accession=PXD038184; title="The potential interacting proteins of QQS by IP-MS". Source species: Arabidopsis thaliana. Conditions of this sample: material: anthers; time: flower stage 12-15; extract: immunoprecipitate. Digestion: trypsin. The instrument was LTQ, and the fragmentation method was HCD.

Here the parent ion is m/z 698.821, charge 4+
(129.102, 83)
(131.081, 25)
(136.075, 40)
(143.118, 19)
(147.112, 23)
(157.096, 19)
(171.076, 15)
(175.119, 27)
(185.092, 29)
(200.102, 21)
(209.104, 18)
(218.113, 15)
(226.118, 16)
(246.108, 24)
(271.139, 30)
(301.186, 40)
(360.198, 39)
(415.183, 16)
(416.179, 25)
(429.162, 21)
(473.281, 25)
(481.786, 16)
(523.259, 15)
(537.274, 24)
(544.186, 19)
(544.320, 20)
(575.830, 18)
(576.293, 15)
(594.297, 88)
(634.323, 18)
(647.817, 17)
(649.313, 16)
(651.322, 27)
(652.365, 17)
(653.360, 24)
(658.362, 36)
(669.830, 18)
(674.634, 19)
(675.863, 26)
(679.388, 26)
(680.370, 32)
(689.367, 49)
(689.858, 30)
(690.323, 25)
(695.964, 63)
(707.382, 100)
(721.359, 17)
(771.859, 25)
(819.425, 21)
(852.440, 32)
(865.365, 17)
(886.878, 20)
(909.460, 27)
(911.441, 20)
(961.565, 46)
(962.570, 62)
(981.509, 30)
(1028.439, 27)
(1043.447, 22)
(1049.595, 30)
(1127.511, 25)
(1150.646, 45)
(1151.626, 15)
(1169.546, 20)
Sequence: AHGTAVGLPSEDDM[Oxidation]GNSEVGH[Carbamidomethyl]NALGAGR (confidence 85%)
Modifications: oxidation on M14 and carbamidomethylation on H21
Molecular formula: C112H178N38O44S
Matched intensity: 39%
Cleavages seen: 14 of 27
Precursor neutral mass: 2791.255 Da
Explained peaks:
mz,ion
175.119,y1 +R
360.198,y4 +GAG
473.281,y5 +L
544.320,y6 +A
658.362,y7 +N
852.440,y8 +H[Carbamidomethyl]
909.460,y9 +G
669.830,y13^2+
771.859,y15^2+ +M[Oxidation]G
886.878,y17^2+ +DD
1043.447,y20^2+ +PSE
695.964,y20^3+
209.104,b2 +AH
537.274,b6
594.297,b7 +G
707.382,b8 +L
576.293,b7-H2O
689.367,b8-H2O
679.388,a8
429.162,int(PSED)
544.186,int(PSEDD)